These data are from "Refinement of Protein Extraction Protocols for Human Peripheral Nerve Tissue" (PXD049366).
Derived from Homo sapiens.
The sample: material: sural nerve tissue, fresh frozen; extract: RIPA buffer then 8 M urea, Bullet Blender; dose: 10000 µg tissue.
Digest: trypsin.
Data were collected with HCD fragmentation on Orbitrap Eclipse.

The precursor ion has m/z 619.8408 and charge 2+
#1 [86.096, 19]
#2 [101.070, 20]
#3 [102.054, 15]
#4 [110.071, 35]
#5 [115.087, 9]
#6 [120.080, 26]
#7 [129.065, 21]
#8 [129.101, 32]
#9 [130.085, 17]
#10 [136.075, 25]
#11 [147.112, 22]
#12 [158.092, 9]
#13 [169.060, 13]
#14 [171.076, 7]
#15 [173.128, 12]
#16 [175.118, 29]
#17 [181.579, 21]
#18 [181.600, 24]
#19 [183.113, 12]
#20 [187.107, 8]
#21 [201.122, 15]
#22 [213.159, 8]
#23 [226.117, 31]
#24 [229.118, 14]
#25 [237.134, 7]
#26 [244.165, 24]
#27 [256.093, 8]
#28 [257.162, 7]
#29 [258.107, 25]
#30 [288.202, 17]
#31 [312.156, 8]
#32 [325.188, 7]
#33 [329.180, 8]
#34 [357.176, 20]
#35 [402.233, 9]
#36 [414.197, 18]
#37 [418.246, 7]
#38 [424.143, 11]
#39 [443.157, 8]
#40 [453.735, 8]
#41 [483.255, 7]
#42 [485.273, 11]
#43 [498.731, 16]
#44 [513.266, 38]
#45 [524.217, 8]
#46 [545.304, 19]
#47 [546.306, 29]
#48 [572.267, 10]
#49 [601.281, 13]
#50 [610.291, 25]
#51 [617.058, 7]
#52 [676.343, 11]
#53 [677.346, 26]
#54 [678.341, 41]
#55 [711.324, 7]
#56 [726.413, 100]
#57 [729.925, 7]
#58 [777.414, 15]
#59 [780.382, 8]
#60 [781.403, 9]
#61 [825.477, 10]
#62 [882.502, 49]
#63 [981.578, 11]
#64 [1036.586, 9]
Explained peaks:
y1: 147.112
y2: 244.165
y4: 402.233
y7: 726.413
y8: 825.477
y9: 882.502
y10: 981.578
b2: 129.065
b3: 258.107
b4: 357.176
b5: 414.197
b6: 513.266
y1-H2O: 129.101
y1-NH3: 130.085
a2: 101.070
a4: 329.180
a6: 485.273
VPQ internal: 325.188
PQVSA internal: 483.255
imm(E): 102.054
Suggested sequence: GAEVGVPQVSAPK, probability 99%
Mods: none | Formula: C54H91N15O18 | Calculated mass: 1237.6667 Da | Matched intensity: 42% | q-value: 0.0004 | Protein's organism: Homo sapiens | Measured neutral mass: 1237.667 Da | Peptide ends: one end was not made by the enzyme